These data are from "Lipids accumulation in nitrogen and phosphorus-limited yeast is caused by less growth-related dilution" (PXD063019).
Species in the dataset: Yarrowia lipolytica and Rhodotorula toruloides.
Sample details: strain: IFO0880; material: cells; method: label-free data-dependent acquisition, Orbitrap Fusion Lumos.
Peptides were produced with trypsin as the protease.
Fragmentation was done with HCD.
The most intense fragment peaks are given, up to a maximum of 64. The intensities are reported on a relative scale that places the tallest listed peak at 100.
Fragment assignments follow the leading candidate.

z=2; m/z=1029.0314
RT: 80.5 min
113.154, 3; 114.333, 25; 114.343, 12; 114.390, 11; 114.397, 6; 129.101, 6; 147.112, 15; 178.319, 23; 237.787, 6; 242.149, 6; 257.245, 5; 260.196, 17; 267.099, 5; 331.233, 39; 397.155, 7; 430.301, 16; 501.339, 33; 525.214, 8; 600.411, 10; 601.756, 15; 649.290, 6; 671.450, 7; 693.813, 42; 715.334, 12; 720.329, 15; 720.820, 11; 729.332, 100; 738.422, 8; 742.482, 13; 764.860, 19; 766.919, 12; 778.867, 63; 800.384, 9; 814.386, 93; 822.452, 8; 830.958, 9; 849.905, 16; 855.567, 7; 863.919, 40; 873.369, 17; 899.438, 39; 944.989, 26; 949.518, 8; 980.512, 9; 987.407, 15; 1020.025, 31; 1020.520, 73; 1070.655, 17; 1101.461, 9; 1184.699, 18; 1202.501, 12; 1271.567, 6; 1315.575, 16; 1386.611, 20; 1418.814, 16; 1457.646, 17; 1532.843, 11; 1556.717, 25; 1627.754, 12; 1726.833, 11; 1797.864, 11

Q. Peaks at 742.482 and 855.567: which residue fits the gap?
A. The distance between the peaks is 113.085, which fits the residue mass of leucine or isoleucine (L/I), 113.084.

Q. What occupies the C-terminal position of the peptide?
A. K (lysine).

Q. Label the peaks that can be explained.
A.
129.101,y1-H2O
147.112,y1
242.149,AAV internal
260.196,y2
331.233,y3
397.155,b3
430.301,y4
501.339,y5
525.214,b4
600.411,y6
601.756,b11^2
649.290,b12-H2O^2
671.450,y7
693.813,b13^2
720.329,b14-H2O^2
720.820,b14-NH3^2
729.332,b14^2
738.422,y15^2
742.482,y8
766.919,y16^2
778.867,b15^2
814.386,b16^2
822.452,y17-NH3^2
830.958,y17^2
855.567,y9
863.919,b17^2
873.369,b8
899.438,b18^2
944.989,y18^2
980.512,y19^2
987.407,b9
1020.025,parent-H2O^2
1020.520,parent-NH3^2
1070.655,y11
1101.461,b10
1184.699,y12
1202.501,b11
1315.575,b12
1386.611,b13
1418.814,y14
1457.646,b14
1532.843,y16
1556.717,b15
1627.754,b16
1726.833,b17
1797.864,b18

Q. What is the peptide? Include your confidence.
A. PAC[Nethylmaleimide]QGGPHNNTIAAVAVALK
Estimated confidence: 0.99

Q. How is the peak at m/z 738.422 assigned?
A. What appears at m/z 738.422 is y15^2, namely the last 15 residues (GPHNNTIAAVAVALK), charge 2+.

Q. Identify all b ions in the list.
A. b3, b4, b8, b9, b10, b11, b12, b13, b14, b15, b16, b17 and b18.